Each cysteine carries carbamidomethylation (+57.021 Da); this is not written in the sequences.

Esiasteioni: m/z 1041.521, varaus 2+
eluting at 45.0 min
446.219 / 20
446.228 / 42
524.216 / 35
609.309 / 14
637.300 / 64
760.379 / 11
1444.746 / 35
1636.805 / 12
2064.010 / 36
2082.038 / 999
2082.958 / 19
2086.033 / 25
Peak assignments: y4+ at 446.23; y7+ at 760.38; b14+ at 1636.81; prec+ at 2082.04
Ranking: {"KATSIYLNNWMSNIPDSK": 0.60}
Neutral mass: 2081.027 Da

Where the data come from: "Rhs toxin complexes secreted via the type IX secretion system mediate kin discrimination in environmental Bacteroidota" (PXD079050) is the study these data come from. Source organism: Chryseobacterium nematophagum. Experimental condition: material: culture supernatant (secreted proteins); genotype: wild type; time: overnight culture; extract: TCA precipitation. The proteins were cleaved with trypsin. Measurements were performed with timsTOF HT as the instrument.